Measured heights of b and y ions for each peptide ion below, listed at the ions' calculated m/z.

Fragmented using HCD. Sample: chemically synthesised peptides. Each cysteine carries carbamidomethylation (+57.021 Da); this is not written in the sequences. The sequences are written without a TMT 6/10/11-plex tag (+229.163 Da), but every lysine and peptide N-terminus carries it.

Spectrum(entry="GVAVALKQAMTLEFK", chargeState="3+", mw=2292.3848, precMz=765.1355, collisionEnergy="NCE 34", mz=[376.276, 549.376, 613.405, 648.924, 714.444, 764.968, 765.471], intensity=[1, 1, 1, 2, 1, 7, 100], annotation=["y1", "b7^2", "b8^2", "b9^2", "b10^2", "b11^2", "y4"])

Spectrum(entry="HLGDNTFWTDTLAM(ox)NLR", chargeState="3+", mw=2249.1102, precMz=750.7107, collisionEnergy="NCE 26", mz=[175.119, 288.203, 326.684, 367.229, 383.706, 402.246, 434.230, 480.313, 507.764, 537.335, 549.281, 600.804, 620.318, 651.327, 652.362, 708.841, 733.403, 759.365, 766.405, 834.450, 867.452, 949.477, 1014.521, 1050.525, 1200.600, 1236.604, 1383.673], intensity=[23, 8, 21, 29, 56, 12, 94, 21, 13, 10, 21, 25, 67, 19, 40, 13, 33, 8, 33, 44, 56, 54, 100, 75, 13, 40, 4], annotation=["y1", "y2", "b4^2", "b1", "b5^2", "y3", "b6^2", "b2", "b7^2", "b3", "y4", "b8^2", "y5", "b9^2", "b4", "b10^2", "y6", "b11^2", "b5", "y7", "b6", "y8", "b7", "y9", "b8", "y10", "y11"])

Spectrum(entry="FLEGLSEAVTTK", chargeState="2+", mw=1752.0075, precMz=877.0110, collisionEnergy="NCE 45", mz=[376.276, 377.239, 477.323, 490.323, 578.371, 619.365, 676.387, 748.477, 789.471, 876.503, 877.519, 964.551, 1005.545, 1076.583, 1134.657, 1175.651], intensity=[35, 100, 23, 38, 26, 40, 41, 6, 17, 13, 21, 3, 15, 9, 2, 1], annotation=["y1", "b1", "y2", "b2", "y3", "b3", "b4", "y5", "b5", "b6", "y6", "y7", "b7", "b8", "y9", "b9"])

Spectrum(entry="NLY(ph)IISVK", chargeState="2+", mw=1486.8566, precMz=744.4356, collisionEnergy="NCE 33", mz=[344.213, 376.276, 457.297, 475.344, 562.376, 675.460, 700.327, 788.544, 813.411, 926.495, 1013.527, 1031.574, 1112.595, 1144.658], intensity=[76, 100, 39, 37, 70, 45, 43, 32, 38, 36, 10, 26, 9, 22], annotation=["b1", "y1", "b2", "y2", "y3", "y4", "b3", "y5", "b4", "b5", "b6", "y6", "b7", "y7"])

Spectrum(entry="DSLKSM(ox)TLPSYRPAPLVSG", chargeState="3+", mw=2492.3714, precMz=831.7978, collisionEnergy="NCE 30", mz=[163.071, 262.140, 345.197, 432.229, 451.789, 472.277, 495.305, 545.313, 568.823, 572.311, 619.347, 640.366, 675.889, 724.415, 767.931, 796.468, 849.463, 959.531, 1011.558, 1046.563, 1075.098, 1116.627, 1136.639, 1143.616, 1166.161, 1256.700, 1357.747], intensity=[31, 8, 43, 13, 31, 16, 26, 14, 23, 2, 41, 9, 70, 4, 4, 15, 3, 6, 4, 6, 11, 9, 52, 100, 6, 24, 13], annotation=["y2", "y3", "b1", "b2", "b4^2", "y5", "b5^2", "b3", "b6^2", "y11^2", "b7^2", "y7", "b8^2", "b9^2", "b10^2", "y8", "b11^2", "y9", "b14^2", "y10", "y18^2", "b16^2", "b6", "y11", "b17^2", "y12", "y13"])

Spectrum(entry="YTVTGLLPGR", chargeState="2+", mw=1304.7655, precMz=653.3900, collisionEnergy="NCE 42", mz=[175.119, 232.140, 329.193, 393.234, 442.277, 494.281, 555.361, 593.350, 612.383, 694.397, 713.430, 751.419, 812.499, 864.503, 913.547, 977.587, 1131.661], intensity=[93, 6, 100, 60, 16, 49, 4, 25, 16, 18, 18, 79, 12, 40, 22, 9, 4], annotation=["y1", "y2", "y3", "b1", "y4", "b2", "y5", "b3", "y6", "b4", "y7", "b5", "y8", "b6", "y9", "b7", "b9"])

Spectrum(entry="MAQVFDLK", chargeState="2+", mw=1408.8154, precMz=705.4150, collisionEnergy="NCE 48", mz=[361.211, 376.276, 432.248, 489.360, 560.306, 604.387, 659.375, 751.455, 806.443, 850.524, 921.470], intensity=[100, 44, 70, 45, 73, 7, 14, 8, 4, 3, 13], annotation=["b1", "y1", "b2", "y2", "b3", "y3", "b4", "y4", "b5", "y5", "b6"])

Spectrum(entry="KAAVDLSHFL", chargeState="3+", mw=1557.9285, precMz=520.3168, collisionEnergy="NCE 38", mz=[132.102, 279.170, 294.218, 329.736, 365.255, 414.789, 416.229, 472.302, 528.845, 572.361, 587.428, 640.890, 729.502, 943.598, 1056.682, 1143.714], intensity=[1, 13, 2, 3, 8, 7, 4, 100, 42, 84, 2, 2, 1, 3, 1, 3], annotation=["y1", "y2", "b1^2", "b2^2", "b3^2", "b4^2", "y3", "b5^2", "b6^2", "b7^2", "b1", "b8^2", "b3", "b5", "b6", "b7"])

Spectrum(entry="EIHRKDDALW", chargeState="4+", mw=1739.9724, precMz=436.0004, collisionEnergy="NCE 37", mz=[205.097, 359.213, 413.252, 451.594, 472.297, 475.273, 512.968, 609.356, 635.349, 676.888, 712.407], intensity=[7, 4, 10, 100, 4, 12, 2, 1, 2, 8, 1], annotation=["y1", "b1", "b6^3", "b7^3", "b2", "b8^3", "b9^3", "b3", "y8^2", "b7^2", "b8^2"])

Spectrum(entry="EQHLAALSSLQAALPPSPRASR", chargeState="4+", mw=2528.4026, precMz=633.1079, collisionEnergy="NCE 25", mz=[312.669, 369.211, 404.729, 434.243, 440.248, 496.790, 526.304, 540.306, 561.823, 624.330, 625.852, 682.394, 704.393, 725.910, 739.912, 769.426, 770.427, 775.430, 825.968, 861.487, 897.005], intensity=[33, 50, 50, 50, 83, 33, 33, 17, 67, 33, 100, 33, 33, 50, 33, 100, 17, 17, 33, 33, 67], annotation=["b3^2", "b4^2", "b5^2", "y8^2", "b6^2", "b7^2", "y10^2", "b8^2", "y11^2", "b3", "y12^2", "y13^2", "b11^2", "y14^2", "b12^2", "y15^2", "y7", "b13^2", "y16^2", "y17^2", "y18^2"])

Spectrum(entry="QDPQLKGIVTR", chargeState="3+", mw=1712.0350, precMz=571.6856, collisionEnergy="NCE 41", mz=[175.119, 276.167, 358.229, 375.235, 451.803, 473.256, 508.345, 545.341, 570.308, 584.858, 613.369, 620.901, 669.911, 678.414, 698.367, 719.445, 769.969, 811.451, 902.598, 1015.683, 1240.794], intensity=[28, 3, 15, 2, 2, 88, 2, 8, 1, 5, 16, 100, 10, 4, 7, 4, 5, 3, 3, 3, 3], annotation=["y1", "y2", "b1", "y3", "y6^2", "b2", "y7^2", "y5", "b3", "b6^2", "b7^2", "y9^2", "b8^2", "y10^2", "b4", "b9^2", "b10^2", "b5", "y6", "y7", "y9"])

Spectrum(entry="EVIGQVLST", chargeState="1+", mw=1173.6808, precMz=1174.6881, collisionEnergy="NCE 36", mz=[359.213, 458.281, 571.365, 628.387, 756.445, 855.514, 968.598, 1055.630], intensity=[82, 93, 46, 46, 100, 34, 11, 3], annotation=["b1", "b2", "b3", "b4", "b5", "b6", "b7", "b8"])

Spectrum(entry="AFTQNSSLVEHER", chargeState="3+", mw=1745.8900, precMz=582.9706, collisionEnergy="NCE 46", mz=[175.119, 301.207, 304.162, 441.220, 448.276, 549.323, 570.263, 669.331, 677.382, 782.416, 791.425, 869.448, 878.457, 956.480, 965.489], intensity=[97, 100, 18, 43, 92, 62, 33, 38, 39, 19, 12, 12, 4, 6, 3], annotation=["y1", "b1", "y2", "y3", "b2", "b3", "y4", "y5", "b4", "y6", "b5", "y7", "b6", "y8", "b7"])